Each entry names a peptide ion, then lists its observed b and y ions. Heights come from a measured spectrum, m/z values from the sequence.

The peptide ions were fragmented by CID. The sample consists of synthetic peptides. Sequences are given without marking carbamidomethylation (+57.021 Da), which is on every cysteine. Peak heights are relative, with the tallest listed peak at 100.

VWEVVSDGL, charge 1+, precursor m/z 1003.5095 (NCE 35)
286.155=5 b2
415.198=32 b3
490.251=9 y5
514.266=69 b4
589.319=16 y6
613.334=100 b5
700.366=23 b6
718.362=12 y7
815.393=81 b7
872.415=75 b8
904.441=6 y8

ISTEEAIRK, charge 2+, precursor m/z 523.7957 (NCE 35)
201.123=13 b2
303.214=18 y2
308.692=3 y5++
416.298=15 y3
423.738=99 y7++
431.214=8 b4
450.743=5 b8++
467.254=100 y8++
487.335=37 y4
560.256=4 b5
616.378=46 y5
631.293=5 b6
744.377=3 b7
745.420=26 y6
846.468=46 y7
900.479=19 b8
933.500=19 y8

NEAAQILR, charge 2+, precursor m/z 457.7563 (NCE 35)
175.119=8 y1
244.093=52 b2
288.203=15 y2
300.695=5 y5++
315.130=30 b3
336.214=2 y6++
386.167=15 b4
400.735=10 y7++
401.287=19 y3
514.226=5 b5
529.346=26 y4
600.383=51 y5
627.310=7 b6
671.420=100 y6
740.394=6 b7
800.462=1 y7

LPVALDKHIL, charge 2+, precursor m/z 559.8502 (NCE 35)
211.144=5 b2
245.186=6 y2
310.213=5 b3
381.250=8 b4
382.245=9 y3
437.761=22 b8++
454.782=8 y8++
494.334=100 b5
503.308=59 y9++
510.340=11 y4
609.361=12 b6
625.367=8 y5
737.456=5 b7
738.451=8 y6
809.488=12 y7
874.515=5 b8
908.556=7 y8
987.599=2 b9

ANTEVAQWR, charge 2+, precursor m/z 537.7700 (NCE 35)
175.119=7 y1
186.087=12 b2
287.135=10 b3
330.185=1 y5++
361.198=50 y2
416.178=21 b4
445.230=23 y7++
489.257=36 y3
502.251=4 y8++
515.246=44 b5
560.294=100 y4
586.283=14 b6
659.362=66 y5
714.342=24 b7
788.405=34 y6
889.453=44 y7
900.421=11 b8

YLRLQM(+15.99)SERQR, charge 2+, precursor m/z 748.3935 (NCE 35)
459.279=67 y3
661.338=100 b10++
674.398=33 b5
1037.508=67 b8

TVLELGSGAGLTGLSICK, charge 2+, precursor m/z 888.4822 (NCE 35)
307.143=20 y2
314.207=2 b3
420.228=10 y3
443.250=11 b4
507.260=69 y4
538.792=10 y11++
556.334=11 b5
610.819=1 y13++
613.356=6 b6
620.344=10 y5
667.361=6 y14++
677.365=57 y6
700.388=9 b7
731.882=10 y15++
757.409=8 b8
778.413=67 y7
788.424=55 y16++
828.446=35 b9
837.958=1 y17++
948.518=100 y9
998.552=28 b11
1019.555=30 y10
1076.577=51 y11
1099.599=23 b12
1156.621=8 b13
1163.609=35 y12
1220.630=82 y13
1269.705=42 b14
1333.714=24 y14
1356.737=11 b15
1462.757=7 y15
1469.821=6 b16
1575.841=2 y16
1629.852=6 b17

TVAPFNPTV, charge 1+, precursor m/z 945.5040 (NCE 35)
316.187=4 y3
430.230=14 y4
630.325=27 b6
674.351=100 y6
727.377=6 b7
745.388=71 y7
828.425=6 b8

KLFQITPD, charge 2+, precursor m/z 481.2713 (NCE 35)
231.098=79 y2
242.186=3 b2
332.145=64 y3
366.226=2 b6++
389.255=6 b3
414.753=3 b7++
445.229=5 y4
517.313=8 b4
573.288=7 y5
630.397=75 b5
720.356=5 y6
731.445=100 b6